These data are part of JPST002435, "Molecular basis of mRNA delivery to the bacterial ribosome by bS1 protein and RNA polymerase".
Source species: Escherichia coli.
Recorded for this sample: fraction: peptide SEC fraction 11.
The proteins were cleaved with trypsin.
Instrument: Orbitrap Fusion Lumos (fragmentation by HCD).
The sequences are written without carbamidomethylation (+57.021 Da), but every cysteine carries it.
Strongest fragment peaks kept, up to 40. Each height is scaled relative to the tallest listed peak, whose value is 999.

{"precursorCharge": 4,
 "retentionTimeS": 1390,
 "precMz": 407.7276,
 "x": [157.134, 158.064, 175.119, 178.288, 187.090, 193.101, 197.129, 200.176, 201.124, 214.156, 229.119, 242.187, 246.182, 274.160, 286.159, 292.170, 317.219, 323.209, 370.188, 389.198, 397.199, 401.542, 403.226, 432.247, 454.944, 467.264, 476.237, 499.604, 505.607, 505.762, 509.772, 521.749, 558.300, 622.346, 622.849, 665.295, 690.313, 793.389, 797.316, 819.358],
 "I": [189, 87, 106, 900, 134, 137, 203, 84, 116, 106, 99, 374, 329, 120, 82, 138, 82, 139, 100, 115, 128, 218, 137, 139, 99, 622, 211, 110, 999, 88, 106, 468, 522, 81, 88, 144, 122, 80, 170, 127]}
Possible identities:
  LDGVKPPKKETMER	very strong
Mass error: +3.0 ppm | Explained intensity: 41% | Bonds covered: 8 of 13 | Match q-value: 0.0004 | Protein: Pyruvate formate-lyase 1-activating enzyme (pflA, P0A9N6) | Protein positions: 219-232 | Protein's organism: Escherichia coli
Interpreted peaks: [(175.119, "y1"), (201.124, "a2"), (229.119, "b2"), (323.209, "KPP internal"), (397.199, "y6++"), (403.226, "precursor-H2O++++"), (467.264, "y12+++"), (505.607, "y13+++"), (509.772, "y8++"), (558.300, "y9++"), (622.346, "y10++"), (622.849, "y10++ M+1"), (665.295, "y5"), (793.389, "y6")]